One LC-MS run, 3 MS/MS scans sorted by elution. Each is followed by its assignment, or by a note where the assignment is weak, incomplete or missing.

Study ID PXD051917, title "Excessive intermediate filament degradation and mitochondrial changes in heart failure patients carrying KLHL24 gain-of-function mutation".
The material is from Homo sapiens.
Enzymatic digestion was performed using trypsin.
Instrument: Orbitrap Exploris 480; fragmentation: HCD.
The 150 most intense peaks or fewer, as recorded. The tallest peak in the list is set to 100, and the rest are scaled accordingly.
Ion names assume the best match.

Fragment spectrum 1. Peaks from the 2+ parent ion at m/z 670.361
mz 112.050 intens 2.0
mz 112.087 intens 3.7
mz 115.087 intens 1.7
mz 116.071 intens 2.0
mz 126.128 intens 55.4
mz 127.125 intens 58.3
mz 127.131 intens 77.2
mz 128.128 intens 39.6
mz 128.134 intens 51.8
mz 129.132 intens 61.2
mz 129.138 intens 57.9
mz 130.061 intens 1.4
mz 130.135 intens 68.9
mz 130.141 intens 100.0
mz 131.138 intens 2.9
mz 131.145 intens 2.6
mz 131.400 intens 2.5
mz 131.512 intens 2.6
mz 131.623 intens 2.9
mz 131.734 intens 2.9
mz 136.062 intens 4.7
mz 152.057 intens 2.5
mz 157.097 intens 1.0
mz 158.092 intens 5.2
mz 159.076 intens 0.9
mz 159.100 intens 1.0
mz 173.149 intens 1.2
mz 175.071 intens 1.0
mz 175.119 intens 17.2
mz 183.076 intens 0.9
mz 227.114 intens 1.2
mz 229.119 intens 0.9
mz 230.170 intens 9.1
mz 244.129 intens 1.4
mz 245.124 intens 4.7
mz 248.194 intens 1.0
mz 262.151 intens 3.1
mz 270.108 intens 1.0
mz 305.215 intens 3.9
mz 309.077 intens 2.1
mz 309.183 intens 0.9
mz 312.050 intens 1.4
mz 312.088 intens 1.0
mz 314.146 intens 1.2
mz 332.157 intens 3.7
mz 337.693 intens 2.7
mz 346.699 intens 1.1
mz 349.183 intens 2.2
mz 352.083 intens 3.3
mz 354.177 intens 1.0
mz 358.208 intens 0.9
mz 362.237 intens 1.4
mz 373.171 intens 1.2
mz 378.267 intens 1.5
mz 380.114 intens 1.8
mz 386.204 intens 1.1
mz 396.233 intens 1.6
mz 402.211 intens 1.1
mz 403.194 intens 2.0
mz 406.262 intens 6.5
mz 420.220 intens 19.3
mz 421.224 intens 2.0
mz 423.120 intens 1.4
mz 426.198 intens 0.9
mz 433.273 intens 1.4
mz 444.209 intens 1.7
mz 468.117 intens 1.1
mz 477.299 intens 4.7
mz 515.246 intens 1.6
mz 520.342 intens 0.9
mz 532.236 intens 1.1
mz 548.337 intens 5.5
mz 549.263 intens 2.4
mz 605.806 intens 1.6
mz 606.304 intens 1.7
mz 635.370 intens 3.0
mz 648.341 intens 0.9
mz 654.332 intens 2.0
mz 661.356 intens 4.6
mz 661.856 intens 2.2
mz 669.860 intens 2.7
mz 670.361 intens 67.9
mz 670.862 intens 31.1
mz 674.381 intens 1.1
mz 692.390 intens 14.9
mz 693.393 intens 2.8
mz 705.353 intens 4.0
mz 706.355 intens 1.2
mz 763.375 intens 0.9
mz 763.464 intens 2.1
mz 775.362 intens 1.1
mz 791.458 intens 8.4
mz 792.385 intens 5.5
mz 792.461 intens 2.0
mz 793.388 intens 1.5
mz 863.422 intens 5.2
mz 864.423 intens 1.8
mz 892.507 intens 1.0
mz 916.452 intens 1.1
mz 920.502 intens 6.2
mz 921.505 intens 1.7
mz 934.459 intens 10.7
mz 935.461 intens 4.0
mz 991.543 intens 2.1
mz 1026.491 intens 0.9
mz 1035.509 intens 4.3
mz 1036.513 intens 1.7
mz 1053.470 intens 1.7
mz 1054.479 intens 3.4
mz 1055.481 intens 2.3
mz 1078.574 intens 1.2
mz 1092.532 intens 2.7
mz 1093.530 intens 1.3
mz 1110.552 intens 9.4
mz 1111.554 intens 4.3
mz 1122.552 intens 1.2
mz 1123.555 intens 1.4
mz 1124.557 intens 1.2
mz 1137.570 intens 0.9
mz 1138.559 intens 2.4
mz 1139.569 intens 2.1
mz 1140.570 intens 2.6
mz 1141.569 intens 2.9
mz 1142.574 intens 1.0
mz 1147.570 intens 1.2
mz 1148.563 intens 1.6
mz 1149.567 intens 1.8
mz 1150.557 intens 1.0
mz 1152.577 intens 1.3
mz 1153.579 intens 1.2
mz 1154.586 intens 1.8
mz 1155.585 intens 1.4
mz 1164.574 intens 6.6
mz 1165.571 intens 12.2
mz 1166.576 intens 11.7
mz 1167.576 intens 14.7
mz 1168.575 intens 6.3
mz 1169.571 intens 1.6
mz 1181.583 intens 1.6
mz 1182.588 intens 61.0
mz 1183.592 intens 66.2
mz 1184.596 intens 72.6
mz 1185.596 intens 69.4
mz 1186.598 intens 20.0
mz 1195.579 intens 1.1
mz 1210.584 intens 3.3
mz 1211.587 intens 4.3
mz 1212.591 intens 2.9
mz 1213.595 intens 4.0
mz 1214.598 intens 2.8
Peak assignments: none
ID: no peptide assigned

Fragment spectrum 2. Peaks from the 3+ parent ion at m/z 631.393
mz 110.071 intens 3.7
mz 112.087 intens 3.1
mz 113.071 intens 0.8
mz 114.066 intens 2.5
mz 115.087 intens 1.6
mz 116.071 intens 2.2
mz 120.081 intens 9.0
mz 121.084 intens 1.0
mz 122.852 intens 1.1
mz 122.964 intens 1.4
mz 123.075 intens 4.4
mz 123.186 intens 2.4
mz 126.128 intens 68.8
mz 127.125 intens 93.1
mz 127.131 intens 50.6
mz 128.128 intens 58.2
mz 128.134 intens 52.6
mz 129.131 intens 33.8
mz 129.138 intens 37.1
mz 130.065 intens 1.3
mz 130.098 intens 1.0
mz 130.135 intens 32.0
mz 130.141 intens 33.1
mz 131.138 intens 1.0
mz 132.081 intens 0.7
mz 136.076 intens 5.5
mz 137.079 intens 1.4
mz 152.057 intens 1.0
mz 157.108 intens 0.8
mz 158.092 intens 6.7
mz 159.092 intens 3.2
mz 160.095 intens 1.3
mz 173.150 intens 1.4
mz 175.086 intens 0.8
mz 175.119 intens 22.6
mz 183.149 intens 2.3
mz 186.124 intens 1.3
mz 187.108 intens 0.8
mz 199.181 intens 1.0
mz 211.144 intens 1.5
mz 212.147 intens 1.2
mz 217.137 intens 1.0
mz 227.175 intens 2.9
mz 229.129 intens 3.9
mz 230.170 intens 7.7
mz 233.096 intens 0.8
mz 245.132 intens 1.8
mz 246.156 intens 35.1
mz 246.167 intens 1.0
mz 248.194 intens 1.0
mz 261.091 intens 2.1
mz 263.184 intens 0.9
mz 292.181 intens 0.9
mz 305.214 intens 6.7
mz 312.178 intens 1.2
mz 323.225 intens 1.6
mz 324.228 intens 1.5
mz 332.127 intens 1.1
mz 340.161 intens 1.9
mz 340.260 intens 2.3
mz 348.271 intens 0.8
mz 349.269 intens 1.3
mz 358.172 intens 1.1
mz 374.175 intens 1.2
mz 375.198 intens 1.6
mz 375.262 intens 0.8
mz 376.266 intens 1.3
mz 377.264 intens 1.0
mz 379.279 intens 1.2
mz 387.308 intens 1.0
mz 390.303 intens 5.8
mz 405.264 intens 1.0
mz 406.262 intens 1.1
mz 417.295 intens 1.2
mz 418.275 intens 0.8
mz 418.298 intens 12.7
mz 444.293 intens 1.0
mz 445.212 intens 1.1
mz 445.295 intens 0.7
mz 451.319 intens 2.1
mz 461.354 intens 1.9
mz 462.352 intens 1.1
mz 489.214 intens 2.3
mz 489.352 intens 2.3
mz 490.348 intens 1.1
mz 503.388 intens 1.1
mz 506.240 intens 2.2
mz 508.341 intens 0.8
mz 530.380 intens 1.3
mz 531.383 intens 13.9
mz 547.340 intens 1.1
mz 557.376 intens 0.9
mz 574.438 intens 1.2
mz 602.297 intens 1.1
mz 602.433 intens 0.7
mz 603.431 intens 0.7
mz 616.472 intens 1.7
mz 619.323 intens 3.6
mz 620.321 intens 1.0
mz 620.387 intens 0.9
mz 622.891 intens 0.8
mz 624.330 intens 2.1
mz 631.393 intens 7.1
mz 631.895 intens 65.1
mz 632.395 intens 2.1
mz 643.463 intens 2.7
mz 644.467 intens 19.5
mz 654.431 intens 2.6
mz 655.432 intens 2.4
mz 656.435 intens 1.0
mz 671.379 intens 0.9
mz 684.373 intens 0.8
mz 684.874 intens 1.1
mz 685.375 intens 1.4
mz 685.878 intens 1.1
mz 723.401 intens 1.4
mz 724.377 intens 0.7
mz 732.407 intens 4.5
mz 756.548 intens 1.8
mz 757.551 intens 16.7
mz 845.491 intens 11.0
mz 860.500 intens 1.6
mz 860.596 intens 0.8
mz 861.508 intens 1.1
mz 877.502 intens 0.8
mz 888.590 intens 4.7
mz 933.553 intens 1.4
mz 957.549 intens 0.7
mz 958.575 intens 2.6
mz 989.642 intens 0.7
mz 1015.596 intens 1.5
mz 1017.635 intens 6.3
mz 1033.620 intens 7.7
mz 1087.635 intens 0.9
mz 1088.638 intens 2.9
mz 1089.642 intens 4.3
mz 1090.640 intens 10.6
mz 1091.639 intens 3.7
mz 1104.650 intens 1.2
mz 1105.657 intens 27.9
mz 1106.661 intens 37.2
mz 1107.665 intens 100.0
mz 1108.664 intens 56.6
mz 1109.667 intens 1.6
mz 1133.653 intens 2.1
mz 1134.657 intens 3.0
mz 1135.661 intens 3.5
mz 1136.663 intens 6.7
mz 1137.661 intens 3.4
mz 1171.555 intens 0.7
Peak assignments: none
ID: no reliable match
Several fragments fit a peptide of similar m/z: (tmtpro)-LLILMEAR (2+), giving y1 175.12, y2 246.16, y3 375.20, y4 506.24, b2 531.38, y5 619.32, b3 644.47, y6 732.41, b4 757.55, y7 845.49, b5 888.59, b6 1017.64

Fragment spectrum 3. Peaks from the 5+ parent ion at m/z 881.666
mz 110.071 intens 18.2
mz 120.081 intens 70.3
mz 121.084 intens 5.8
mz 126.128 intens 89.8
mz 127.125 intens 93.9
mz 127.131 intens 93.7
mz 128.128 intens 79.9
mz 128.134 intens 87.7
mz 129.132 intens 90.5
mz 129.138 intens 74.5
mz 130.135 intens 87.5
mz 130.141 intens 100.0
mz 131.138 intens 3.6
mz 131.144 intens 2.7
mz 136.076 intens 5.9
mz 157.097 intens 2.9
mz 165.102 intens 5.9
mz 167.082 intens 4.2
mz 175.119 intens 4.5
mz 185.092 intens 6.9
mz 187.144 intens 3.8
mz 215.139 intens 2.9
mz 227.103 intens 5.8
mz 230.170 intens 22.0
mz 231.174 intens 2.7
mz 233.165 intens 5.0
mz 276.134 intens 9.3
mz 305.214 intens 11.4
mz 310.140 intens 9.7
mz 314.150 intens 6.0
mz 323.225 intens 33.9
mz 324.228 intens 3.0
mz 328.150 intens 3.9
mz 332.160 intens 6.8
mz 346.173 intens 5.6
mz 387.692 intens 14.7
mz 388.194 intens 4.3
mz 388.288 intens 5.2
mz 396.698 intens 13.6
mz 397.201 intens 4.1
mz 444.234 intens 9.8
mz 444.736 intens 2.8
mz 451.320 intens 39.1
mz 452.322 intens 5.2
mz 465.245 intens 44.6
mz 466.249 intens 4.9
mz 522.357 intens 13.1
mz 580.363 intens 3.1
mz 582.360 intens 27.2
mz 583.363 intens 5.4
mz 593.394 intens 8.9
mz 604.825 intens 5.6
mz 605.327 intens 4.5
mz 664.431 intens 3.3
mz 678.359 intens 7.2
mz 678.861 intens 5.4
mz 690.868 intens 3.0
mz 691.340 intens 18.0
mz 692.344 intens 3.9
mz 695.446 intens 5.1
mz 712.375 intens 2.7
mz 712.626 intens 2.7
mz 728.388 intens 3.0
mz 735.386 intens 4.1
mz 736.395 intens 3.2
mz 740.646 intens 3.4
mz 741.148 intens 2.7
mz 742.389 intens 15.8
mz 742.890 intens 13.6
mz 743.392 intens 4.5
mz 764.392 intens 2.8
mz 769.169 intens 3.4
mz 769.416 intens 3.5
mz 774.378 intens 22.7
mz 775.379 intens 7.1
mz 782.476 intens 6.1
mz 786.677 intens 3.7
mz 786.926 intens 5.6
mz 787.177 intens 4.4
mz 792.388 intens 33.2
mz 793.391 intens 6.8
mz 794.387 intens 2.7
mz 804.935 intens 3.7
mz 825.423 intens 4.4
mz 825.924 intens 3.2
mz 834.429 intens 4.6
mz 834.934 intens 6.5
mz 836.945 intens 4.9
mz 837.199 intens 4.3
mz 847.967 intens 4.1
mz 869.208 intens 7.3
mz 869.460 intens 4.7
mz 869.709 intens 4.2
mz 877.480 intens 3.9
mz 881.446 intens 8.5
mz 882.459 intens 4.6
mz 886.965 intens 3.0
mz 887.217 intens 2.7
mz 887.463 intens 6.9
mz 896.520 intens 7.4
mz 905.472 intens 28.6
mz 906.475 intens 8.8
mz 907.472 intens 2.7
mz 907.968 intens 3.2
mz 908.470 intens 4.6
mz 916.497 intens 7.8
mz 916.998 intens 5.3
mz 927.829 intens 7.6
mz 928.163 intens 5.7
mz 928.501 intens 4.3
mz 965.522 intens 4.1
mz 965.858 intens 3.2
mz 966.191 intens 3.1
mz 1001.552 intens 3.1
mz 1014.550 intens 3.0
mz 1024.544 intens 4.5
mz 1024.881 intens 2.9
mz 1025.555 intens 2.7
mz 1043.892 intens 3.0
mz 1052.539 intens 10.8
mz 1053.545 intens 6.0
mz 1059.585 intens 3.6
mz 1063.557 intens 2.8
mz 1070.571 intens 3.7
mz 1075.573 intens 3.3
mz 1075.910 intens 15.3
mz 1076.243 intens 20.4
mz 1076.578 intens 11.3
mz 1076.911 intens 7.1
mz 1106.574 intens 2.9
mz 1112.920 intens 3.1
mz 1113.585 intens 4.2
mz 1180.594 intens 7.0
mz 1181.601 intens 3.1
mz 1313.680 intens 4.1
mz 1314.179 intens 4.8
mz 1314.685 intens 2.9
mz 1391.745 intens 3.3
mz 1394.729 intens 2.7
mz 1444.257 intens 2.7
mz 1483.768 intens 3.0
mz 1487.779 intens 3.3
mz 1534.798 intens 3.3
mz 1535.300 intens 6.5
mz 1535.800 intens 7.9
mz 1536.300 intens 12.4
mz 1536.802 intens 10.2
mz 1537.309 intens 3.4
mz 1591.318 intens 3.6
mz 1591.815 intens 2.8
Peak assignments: none
ID: unknown